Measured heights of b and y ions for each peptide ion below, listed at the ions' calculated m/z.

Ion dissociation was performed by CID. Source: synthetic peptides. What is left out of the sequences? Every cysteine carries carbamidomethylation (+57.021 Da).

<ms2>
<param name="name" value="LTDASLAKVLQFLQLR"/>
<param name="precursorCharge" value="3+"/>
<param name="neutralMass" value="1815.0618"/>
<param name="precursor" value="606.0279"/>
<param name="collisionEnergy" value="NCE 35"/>
<moz>175.119 215.139 265.176 288.203 330.166 338.711 400.729 401.203 402.740 416.262 450.263 459.282 488.235 506.806 508.816 529.346 570.835 572.864 608.382 644.369 664.924 672.356 676.414 700.911 708.440 743.959 764.940 800.451 801.472 804.473 851.996 899.520 917.557 1012.604 1016.625 1140.662 1144.720 1215.757 1287.731 1400.815 1415.873</moz>
<ab>1 4 1 3 2 1 1 4 2 6 1 2 2 3 1 7 4 4 1 5 9 2 13 3 32 8 2 1 100 10 15 4 2 3 1 1 1 1 1 1 1</ab>
<ann>"y1" "b2" "y4 2+" "y2" "b3" "y5 2+" "b8 2+" "b4" "y6 2+" "y3" "b9 2+" "y7 2+" "b5" "b10 2+" "y8 2+" "y4" "b11 2+" "y9 2+" "y10 2+" "b12 2+" "y11 2+" "b7" "y5" "b13 2+" "y12 2+" "y13 2+" "b14 2+" "b8" "y14 2+" "y6" "y15 2+" "b9" "y7" "b10" "y8" "b11" "y9" "y10" "b12" "b13" "y12"</ann>
</ms2>

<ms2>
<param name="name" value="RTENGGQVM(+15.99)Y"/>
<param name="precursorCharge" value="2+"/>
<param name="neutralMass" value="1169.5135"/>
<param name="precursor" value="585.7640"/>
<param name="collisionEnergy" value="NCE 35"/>
<moz>182.081 258.156 308.146 329.117 372.175 387.199 421.709 428.185 495.227 501.242 556.244 558.263 613.265 615.284 670.286 743.343 784.329 842.411 913.372 989.447</moz>
<ab>4 1 1 45 2 5 15 20 100 7 2 3 2 5 4 30 4 70 1 13</ab>
<ann>"y1" "b2" "b6 2+" "y2" "b7 2+" "b3" "b8 2+" "y3" "b9 2+" "b4" "y4" "b5" "y5" "b6" "y6" "b7" "y7" "b8" "y8" "b9"</ann>
</ms2>

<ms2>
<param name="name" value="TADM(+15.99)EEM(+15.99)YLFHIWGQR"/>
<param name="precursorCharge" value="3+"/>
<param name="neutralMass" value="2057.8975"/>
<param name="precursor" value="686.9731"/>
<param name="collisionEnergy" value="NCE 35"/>
<moz>288.119 303.178 330.185 360.199 398.714 435.154 472.248 528.791 546.278 564.197 610.322 659.362 693.240 700.779 748.361 757.321 796.421 812.882 840.275 850.360 878.871 886.400 943.914 979.432 1003.338 1056.574 1116.422 1219.637 1263.491</moz>
<ab>3 1 2 3 4 3 7 8 12 4 6 37 1 5 17 7 6 16 3 2 1 25 100 3 5 2 4 1 1</ab>
<ann>"b3" "y2" "y5 2+" "y3" "y6 2+" "b4" "y7 2+" "y8 2+" "y4" "b5" "y9 2+" "y5" "b6" "b11 2+" "y11 2+" "b12 2+" "y6" "y12 2+" "b7" "b13 2+" "b14 2+" "y13 2+" "y14 2+" "y15 2+" "b8" "y8" "b9" "y9" "b10"</ann>
</ms2>

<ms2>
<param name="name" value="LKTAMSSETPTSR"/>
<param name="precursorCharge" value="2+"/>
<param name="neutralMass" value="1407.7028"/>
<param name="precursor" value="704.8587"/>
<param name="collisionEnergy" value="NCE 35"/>
<moz>242.186 262.151 343.234 360.191 363.199 389.190 414.271 424.713 460.251 475.237 498.227 523.763 533.745 545.312 561.299 574.287 584.269 617.803 632.344 648.317 690.342 719.376 777.374 848.418 864.406 949.466 995.446 1046.519 1066.483 1147.566 1167.531 1234.598 1295.626</moz>
<ab>21 3 5 1 4 1 7 1 39 2 1 1 2 37 30 1 3 4 16 18 20 5 33 18 75 21 40 1 36 2 100 4 1</ab>
<ann>"b2" "y2" "b3" "b7 2+" "y3" "y7 2+" "b4" "b8 2+" "y4" "b9 2+" "y9 2+" "b10 2+" "y10 2+" "b5" "y5" "b11 2+" "y11 2+" "b12 2+" "b6" "y12 2+" "y6" "b7" "y7" "b8" "y8" "b9" "y9" "b10" "y10" "b11" "y11" "b12" "y12"</ann>
</ms2>

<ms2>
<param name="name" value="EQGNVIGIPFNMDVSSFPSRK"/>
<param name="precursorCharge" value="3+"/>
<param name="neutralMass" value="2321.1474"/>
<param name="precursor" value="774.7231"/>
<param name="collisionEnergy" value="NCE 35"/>
<moz>244.153 258.108 303.214 315.130 361.203 390.246 404.719 429.173 454.253 487.299 528.241 577.287 634.309 634.367 641.325 698.347 707.843 721.399 756.369 808.431 811.431 812.911 841.422 897.964 907.500 908.484 947.498 1004.520 1022.527 1033.030 1055.552 1088.528 1097.060 1153.567 1267.610 1300.635 1414.678 1511.731</moz>
<ab>1 1 1 1 1 2 1 1 1 2 3 1 2 2 3 3 3 2 59 1 1 8 100 79 2 1 8 2 1 14 1 1 1 1 1 1 1 1</ab>
<ann>"y4 2+" "b2" "y2" "b3" "y6 2+" "y3" "y7 2+" "b4" "y8 2+" "y4" "b5" "y10 2+" "y11 2+" "y5" "b6" "b7" "y12 2+" "y6" "y13 2+" "y7" "b8" "y14 2+" "y15 2+" "y16 2+" "y8" "b9" "y17 2+" "y18 2+" "y9" "y19 2+" "b10" "b20 2+" "y20 2+" "y10" "y11" "b12" "y12" "y13"</ann>
</ms2>

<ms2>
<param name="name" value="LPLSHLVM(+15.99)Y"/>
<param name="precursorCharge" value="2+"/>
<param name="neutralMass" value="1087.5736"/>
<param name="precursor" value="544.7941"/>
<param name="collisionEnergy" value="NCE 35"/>
<moz>182.081 211.144 324.228 329.117 331.205 380.739 383.184 411.260 428.185 454.257 488.252 548.319 661.403 678.328 760.472 765.360 878.444 907.507 975.497</moz>
<ab>8 5 2 51 1 4 1 2 11 100 61 1 13 3 73 7 14 18 6</ab>
<ann>"y1" "b2" "b3" "y2" "b6 2+" "b7 2+" "y6 2+" "b4" "y3" "b8 2+" "y8 2+" "b5" "b6" "y5" "b7" "y6" "y7" "b8" "y8"</ann>
</ms2>

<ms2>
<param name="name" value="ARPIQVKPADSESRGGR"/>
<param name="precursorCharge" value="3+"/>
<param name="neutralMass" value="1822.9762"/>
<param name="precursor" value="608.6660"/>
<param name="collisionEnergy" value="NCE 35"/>
<moz>175.119 223.135 228.146 232.140 266.651 283.674 289.162 325.198 331.172 333.208 374.688 397.256 432.202 438.282 445.782 467.720 481.301 516.247 532.295 538.814 566.341 580.294 582.330 629.829 661.338 665.409 690.367 693.858 748.370 750.400 768.418 793.504 798.926 825.440 863.397 890.557 934.434 961.594 1031.486 1076.621 1159.581 1163.653 1258.650 1292.696 1379.728 1386.708</moz>
<ab>1 1 8 1 21 1 4 1 1 1 68 1 3 5 2 1 3 13 4 5 10 7 8 3 1 11 2 5 11 2 5 14 100 8 2 1 1 1 5 29 1 1 1 4 1 1</ab>
<ann>"y1" "y4 2+" "b2" "y2" "y5 2+" "b5 2+" "y3" "b3" "y6 2+" "b6 2+" "y7 2+" "b7 2+" "y8 2+" "b4" "b8 2+" "y9 2+" "b9 2+" "y10 2+" "y5" "b10 2+" "b5" "y11 2+" "b11 2+" "y12 2+" "y6" "b6" "b13 2+" "y13 2+" "y7" "y14 2+" "b14 2+" "b7" "y15 2+" "b16 2+" "y8" "b8" "y9" "b9" "y10" "b10" "y11" "b11" "y12" "b12" "b13" "y13"</ann>
</ms2>

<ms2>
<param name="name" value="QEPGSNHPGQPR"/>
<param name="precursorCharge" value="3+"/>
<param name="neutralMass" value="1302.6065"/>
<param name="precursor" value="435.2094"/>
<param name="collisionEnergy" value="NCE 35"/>
<moz>136.589 175.119 258.108 272.172 277.656 346.185 355.161 375.662 400.230 403.207 412.183 446.723 452.699 457.252 475.234 499.215 516.728 523.760 554.305 565.255 588.281 613.258 691.363 750.317</moz>
<ab>1 1 10 1 8 1 1 1 1 5 1 3 1 1 10 1 1 100 6 1 1 1 1 1</ab>
<ann>"y2 2+" "y1" "b2" "y2" "y5 2+" "y6 2+" "b3" "b7 2+" "y3" "y7 2+" "b4" "y8 2+" "b9 2+" "y4" "y9 2+" "b5" "b10 2+" "y10 2+" "y5" "b11 2+" "y11 2+" "b6" "y6" "b7"</ann>
</ms2>

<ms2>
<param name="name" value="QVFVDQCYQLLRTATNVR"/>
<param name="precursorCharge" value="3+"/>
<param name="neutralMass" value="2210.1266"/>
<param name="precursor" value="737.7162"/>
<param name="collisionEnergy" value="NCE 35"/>
<moz>228.134 245.143 274.187 280.661 331.185 375.203 388.230 409.236 465.778 474.271 489.278 522.320 560.315 586.349 589.298 661.363 667.881 717.357 747.896 775.893 811.925 817.464 861.935 869.439 877.387 912.459 918.973 930.548 969.481 992.507 1019.015 1040.451 1042.041 1043.632 1168.509 1171.691 1281.593 1651.826</moz>
<ab>2 1 1 1 1 3 1 6 8 2 4 3 3 5 7 5 10 9 11 1 59 2 6 98 2 1 31 1 2 100 3 1 3 1 1 1 1 1</ab>
<ann>"b2" "y4 2+" "y2" "y5 2+" "y6 2+" "b3" "y3" "y7 2+" "y8 2+" "b4" "y4" "y9 2+" "y5" "y10 2+" "b5" "y6" "y11 2+" "b6" "y12 2+" "b12 2+" "y13 2+" "y7" "b14 2+" "y14 2+" "b7" "b15 2+" "y15 2+" "y8" "b16 2+" "y16 2+" "b17 2+" "b8" "y17 2+" "y9" "b9" "y10" "b10" "b13"</ann>
</ms2>

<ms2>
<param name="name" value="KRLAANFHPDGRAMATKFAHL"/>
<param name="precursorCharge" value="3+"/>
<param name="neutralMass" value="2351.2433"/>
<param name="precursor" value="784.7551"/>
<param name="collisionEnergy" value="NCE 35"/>
<moz>235.166 244.137 269.161 285.203 308.184 340.198 394.227 398.287 401.240 469.325 469.770 487.266 495.265 518.296 540.362 573.316 575.809 601.827 604.320 615.361 654.405 659.340 682.371 707.867 716.409 717.889 776.396 787.446 801.473 818.928 869.452 906.952 918.487 933.499 938.532 942.470 977.989 989.524 1007.034 1034.531 1035.585 1042.552 1112.581 1150.612 1202.646 1207.633 1317.673 1363.734 1414.726 1434.771 1551.785 1636.849 1737.897</moz>
<ab>1 1 11 2 1 7 1 2 1 11 11 10 2 3 3 2 11 100 3 4 11 8 11 21 9 7 11 1 12 4 7 4 1 41 24 3 5 54 23 26 4 77 11 79 3 2 1 1 4 1 1 1 1</ab>
<ann>"b4 2+" "y4 2+" "y2" "b2" "y5 2+" "y3" "y7 2+" "b3" "b7 2+" "b4" "b8 2+" "y4" "y9 2+" "b9 2+" "b5" "y10 2+" "b10 2+" "y11 2+" "b11 2+" "y5" "b6" "y12 2+" "b12 2+" "y13 2+" "y6" "b13 2+" "y14 2+" "y7" "b7" "b15 2+" "b16 2+" "y16 2+" "y8" "b17 2+" "b8" "y17 2+" "y18 2+" "y9" "b18 2+" "y19 2+" "b9" "b19 2+" "y20 2+" "b10" "y11" "b11" "y12" "b12" "y13" "b13" "y14" "b15" "b16"</ann>
</ms2>

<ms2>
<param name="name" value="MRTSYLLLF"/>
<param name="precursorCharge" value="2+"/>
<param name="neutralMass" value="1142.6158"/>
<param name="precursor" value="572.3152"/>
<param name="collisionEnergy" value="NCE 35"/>
<moz>166.086 238.618 279.170 288.149 376.692 389.197 392.254 433.234 476.229 489.776 505.338 506.795 639.292 668.402 752.376 856.482 865.460 978.544 1012.583</moz>
<ab>5 1 13 1 1 1 4 12 26 100 2 1 3 1 6 1 30 25 1</ab>
<ann>"y1" "b4 2+" "y2" "b2" "b6 2+" "b3" "y3" "b7 2+" "b4" "b8 2+" "y4" "y8 2+" "b5" "y5" "b6" "y7" "b7" "b8" "y8"</ann>
</ms2>